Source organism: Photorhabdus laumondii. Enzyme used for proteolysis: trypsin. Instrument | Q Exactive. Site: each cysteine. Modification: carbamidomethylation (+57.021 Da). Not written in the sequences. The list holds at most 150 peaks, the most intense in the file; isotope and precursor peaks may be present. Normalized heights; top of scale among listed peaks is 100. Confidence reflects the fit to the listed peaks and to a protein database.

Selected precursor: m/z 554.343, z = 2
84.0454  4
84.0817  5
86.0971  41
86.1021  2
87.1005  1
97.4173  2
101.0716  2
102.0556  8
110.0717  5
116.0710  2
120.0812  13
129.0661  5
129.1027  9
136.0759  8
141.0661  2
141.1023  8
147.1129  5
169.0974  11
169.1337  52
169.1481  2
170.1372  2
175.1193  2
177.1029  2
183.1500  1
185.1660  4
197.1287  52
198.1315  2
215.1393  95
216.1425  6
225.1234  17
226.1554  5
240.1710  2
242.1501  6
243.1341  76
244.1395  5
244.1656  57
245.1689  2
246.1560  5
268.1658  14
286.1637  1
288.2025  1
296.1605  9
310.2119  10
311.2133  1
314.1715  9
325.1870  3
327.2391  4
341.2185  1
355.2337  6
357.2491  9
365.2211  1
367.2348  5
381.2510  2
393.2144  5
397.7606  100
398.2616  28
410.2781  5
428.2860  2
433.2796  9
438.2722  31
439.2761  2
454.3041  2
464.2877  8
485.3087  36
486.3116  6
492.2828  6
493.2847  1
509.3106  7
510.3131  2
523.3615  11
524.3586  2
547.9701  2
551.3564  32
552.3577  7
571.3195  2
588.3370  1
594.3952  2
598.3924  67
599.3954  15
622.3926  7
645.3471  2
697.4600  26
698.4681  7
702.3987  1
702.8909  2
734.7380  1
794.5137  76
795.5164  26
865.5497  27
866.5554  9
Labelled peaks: 84.0454 -> imm E-H2O; 84.0817 -> imm K-NH3; 86.0971 -> imm L/I; 87.1005 -> imm L/I iso1; 101.0716 -> int GA-CO; 102.0556 -> a1; 129.0661 -> int GA; 129.1027 -> y1-H2O; 141.1023 -> int AP-CO; 147.1129 -> y1; 169.0974 -> int AP; 169.1337 -> int PV-CO; 170.1372 -> int PV-CO iso1; 197.1287 -> int PV; 198.1315 -> int PV iso1; 215.1393 -> a2; 216.1425 -> a2 iso1; 225.1234 -> b2-H2O; 226.1554 -> y2-H2O; 242.1501 -> int IGA; 243.1341 -> b2; 244.1395 -> b2 iso1; 244.1656 -> y2; 245.1689 -> y2 iso1; 268.1658 -> int APV; 296.1605 -> b3-H2O; 310.2119 -> int PVI; 311.2133 -> int PVI iso1; 314.1715 -> b3; 341.2185 -> int VIGA; 355.2337 -> int IGAL; 357.2491 -> y3; 367.2348 -> int PVIG; 381.2510 -> int LAPV; 393.2144 -> b4-H2O; 397.7606 -> y8++; 398.2616 -> y8++ iso1; 410.2781 -> y4-H2O; 428.2860 -> y4; 433.2796 -> y9++; 438.2722 -> int PVIGA; 439.2761 -> int PVIGA iso1; 485.3087 -> y5; 486.3116 -> y5 iso1; 492.2828 -> b5-H2O; 493.2847 -> b5-H2O iso1; 551.3564 -> int PVIGAL; 552.3577 -> int PVIGAL iso1; 598.3924 -> y6; 599.3954 -> y6 iso1; 697.4600 -> y7; 698.4681 -> y7 iso1; 794.5137 -> y8; 795.5164 -> y8 iso1; 865.5497 -> y9; 866.5554 -> y9 iso1
Possible peptides:
* ELAPVIGALPK: confident, 99%
Modified residues: none
Molecular formula: C52H90N12O14
Monoisotopic mass: 1106.6699 Da
Share of listed intensity explained: 90%
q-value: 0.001
Protein: Ribosomal protein L11 methyltransferase (prmA, P60092)
Location: 238-248
Measured neutral mass: 1106.671 Da
Order not shown by the fragments: E1-L2